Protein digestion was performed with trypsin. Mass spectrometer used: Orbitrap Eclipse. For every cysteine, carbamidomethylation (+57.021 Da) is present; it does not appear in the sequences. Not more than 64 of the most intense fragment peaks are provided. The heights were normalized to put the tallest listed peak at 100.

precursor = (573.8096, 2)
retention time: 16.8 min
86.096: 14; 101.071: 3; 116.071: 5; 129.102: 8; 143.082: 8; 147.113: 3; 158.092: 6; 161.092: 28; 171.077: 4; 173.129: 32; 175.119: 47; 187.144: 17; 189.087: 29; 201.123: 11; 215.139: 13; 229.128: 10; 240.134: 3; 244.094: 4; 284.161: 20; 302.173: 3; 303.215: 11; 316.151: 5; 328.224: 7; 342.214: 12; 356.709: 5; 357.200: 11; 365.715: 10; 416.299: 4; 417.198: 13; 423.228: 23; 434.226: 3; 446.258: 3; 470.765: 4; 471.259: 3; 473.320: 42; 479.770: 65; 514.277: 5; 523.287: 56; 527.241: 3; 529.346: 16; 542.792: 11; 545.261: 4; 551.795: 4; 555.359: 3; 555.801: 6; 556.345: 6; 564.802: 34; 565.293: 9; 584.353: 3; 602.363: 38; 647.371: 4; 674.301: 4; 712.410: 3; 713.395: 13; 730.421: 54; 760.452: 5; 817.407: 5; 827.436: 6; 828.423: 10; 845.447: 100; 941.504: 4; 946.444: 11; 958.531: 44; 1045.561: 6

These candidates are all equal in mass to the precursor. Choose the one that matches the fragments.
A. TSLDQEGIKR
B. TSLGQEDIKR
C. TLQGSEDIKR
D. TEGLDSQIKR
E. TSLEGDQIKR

TSLDQEGIKR, listed as A.

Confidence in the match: 0.99
Peak labels: 175.119: y_1 | 303.215: y_2 | 416.299: y_3 | 473.320: y_4 | 602.363: y_5 | 730.421: y_6 | 365.715: y_6 2+ | 845.447: y_7 | 423.228: y_7 2+ | 958.531: y_8 | 479.770: y_8 2+ | 1045.561: y_9 | 523.287: y_9 2+ | 189.087: b_2 | 302.173: b_3 | 417.198: b_4 | 545.261: b_5 | 674.301: b_6 | 158.092: y_1-NH3 | 584.353: y_5-H2O | 712.410: y_6-H2O | 713.395: y_6-NH3 | 356.709: y_6-H2O 2+ | 357.200: y_6-NH3 2+ | 827.436: y_7-H2O | 828.423: y_7-NH3 | 941.504: y_8-NH3 | 470.765: y_8-H2O 2+ | 471.259: y_8-NH3 2+ | 514.277: y_9-H2O 2+ | 171.077: b_2-H2O | 284.161: b_3-H2O | 161.092: a_2 | 564.802: parent-H2O 2+ | 565.293: parent-NH3 2+ | 173.129: int SL-CO | 201.123: int SL | 244.094: int DQ | 316.151: int SLD | 86.096: immonium L/I | 101.071: immonium Q